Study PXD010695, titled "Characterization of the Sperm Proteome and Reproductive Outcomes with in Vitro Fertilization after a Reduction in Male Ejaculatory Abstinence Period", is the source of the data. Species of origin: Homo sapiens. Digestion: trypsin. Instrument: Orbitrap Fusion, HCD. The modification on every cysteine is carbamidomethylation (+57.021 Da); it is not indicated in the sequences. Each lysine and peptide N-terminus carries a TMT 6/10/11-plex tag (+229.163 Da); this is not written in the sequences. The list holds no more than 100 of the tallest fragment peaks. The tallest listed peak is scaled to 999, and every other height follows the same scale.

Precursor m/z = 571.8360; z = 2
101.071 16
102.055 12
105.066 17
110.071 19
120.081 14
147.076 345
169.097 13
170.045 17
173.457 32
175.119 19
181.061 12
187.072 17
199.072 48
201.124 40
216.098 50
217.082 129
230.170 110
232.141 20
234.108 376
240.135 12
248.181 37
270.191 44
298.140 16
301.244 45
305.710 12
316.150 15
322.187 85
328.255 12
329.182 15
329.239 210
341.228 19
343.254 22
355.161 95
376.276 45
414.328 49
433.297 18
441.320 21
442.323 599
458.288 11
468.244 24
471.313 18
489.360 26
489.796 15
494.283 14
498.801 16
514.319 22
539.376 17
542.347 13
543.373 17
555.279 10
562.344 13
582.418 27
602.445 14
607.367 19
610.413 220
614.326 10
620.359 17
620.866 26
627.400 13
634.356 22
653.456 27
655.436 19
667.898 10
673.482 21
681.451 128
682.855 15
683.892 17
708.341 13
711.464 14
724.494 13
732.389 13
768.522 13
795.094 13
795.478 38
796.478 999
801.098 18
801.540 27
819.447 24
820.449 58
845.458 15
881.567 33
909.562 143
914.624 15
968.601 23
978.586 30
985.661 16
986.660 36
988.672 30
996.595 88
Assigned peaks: 147.08 = y1 +Q; 234.11 = y2 +S; 329.24 = b1 +V; 442.32 = b2 +I; 539.38 = b3 +P; 610.41 = b4 +A; 681.45 = b5 +A; 796.48 = b6 +D; 909.56 = b7 +L; 996.60 = b8 +S; 216.10 = y2-H2O; 217.08 = y2-NH3; 329.18 = y3-H2O; 978.59 = b8-H2O; 301.24 = a1; 414.33 = a2; 582.42 = a4; 653.46 = a5; 881.57 = a7; 968.60 = a8; 169.10 = internal-PA; 187.07 = internal-AD; 201.12 = internal-LS; 240.14 = internal-PAA; 298.14 = internal-DLS-H2O; 316.15 = internal-DLS; 355.16 = internal-PAAD; 468.24 = internal-PAADL; 555.28 = internal-PAADLS; 101.07 = imm. Q; 230.17 = whole tag
Best match: VIPAADLSQ
Est. probability: 0.99
Lower-ranked matches: none in contention
Formula: C48[13C]4H88N11[15N]O16; Precursor mass error: +2.5 ppm; Intensity explained: 76%; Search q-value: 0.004; From protein: Glycogen phosphorylase, brain form (PYGB, P11216); Organism: Homo sapiens; Measured neutral mass: 1141.657 Da; Cleavage: one end was not made by the enzyme